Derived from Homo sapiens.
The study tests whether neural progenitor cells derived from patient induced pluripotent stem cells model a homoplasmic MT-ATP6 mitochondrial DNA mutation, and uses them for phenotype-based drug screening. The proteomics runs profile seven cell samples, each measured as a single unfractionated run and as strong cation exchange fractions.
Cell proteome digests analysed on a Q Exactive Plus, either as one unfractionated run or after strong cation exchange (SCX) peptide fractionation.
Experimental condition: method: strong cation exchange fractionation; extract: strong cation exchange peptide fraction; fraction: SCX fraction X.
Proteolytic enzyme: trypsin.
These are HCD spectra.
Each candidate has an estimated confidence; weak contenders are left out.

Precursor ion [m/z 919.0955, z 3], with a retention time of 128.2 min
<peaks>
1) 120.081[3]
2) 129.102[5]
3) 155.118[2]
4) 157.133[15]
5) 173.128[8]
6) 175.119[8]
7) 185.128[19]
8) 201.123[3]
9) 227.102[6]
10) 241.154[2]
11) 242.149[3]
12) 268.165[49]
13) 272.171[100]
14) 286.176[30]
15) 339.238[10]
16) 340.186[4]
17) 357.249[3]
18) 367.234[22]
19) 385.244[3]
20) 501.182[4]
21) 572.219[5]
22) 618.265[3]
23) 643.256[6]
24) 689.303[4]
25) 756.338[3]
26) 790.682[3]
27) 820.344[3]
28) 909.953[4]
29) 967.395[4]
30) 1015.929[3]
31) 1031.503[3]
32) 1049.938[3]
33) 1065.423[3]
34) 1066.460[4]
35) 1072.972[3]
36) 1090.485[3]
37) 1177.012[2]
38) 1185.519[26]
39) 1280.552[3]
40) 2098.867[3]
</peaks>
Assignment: ALTVPELTQQMFDSKNMMAAC[Carbamidomethyl]DPR with an M+1 precursor, 90%
Chemical formula: C115H188N32O38S4 | Theoretical neutral mass: 2753.2645 Da | Intensity explained: 82% | Neutral mass: 2754.265 Da (M+1 peak) | Residues the ladder does not order: A1-L2, P5-L7, T8-D13, S14-K15, N16-M17, A20-D22
Ion assignments:
<peaks>
1) 120.081[3] "imm F"
2) 129.102[5] "n/a"
3) 155.118[2] "n/a"
4) 157.133[15] "a2"
5) 173.128[8] "TV-CO internal"
6) 175.119[8] "y1"
7) 185.128[19] "b2"
8) 201.123[3] "TV internal"
9) 227.102[6] "PE internal"
10) 241.154[2] "n/a"
11) 242.149[3] "n/a"
12) 268.165[49] "b3-H2O"
13) 272.171[100] "y2"
14) 286.176[30] "b3"
15) 339.238[10] "n/a"
16) 340.186[4] "PEL internal"
17) 357.249[3] "a4"
18) 367.234[22] "b4-H2O"
19) 385.244[3] "b4"
20) 501.182[4] "n/a"
21) 572.219[5] "n/a"
22) 618.265[3] "y5"
23) 643.256[6] "n/a"
24) 689.303[4] "y6"
25) 756.338[3] "n/a"
26) 790.682[3] "n/a"
27) 820.344[3] "y7"
28) 909.953[4] "n/a"
29) 967.395[4] "n/a"
30) 1015.929[3] "y17 2+"
31) 1031.503[3] "n/a"
32) 1049.938[3] "n/a"
33) 1065.423[3] "y9"
34) 1066.460[4] "n/a"
35) 1072.972[3] "n/a"
36) 1090.485[3] "n/a"
37) 1177.012[2] "y20-NH3 2+"
38) 1185.519[26] "y20 2+"
39) 1280.552[3] "y11"
40) 2098.867[3] "n/a"
</peaks>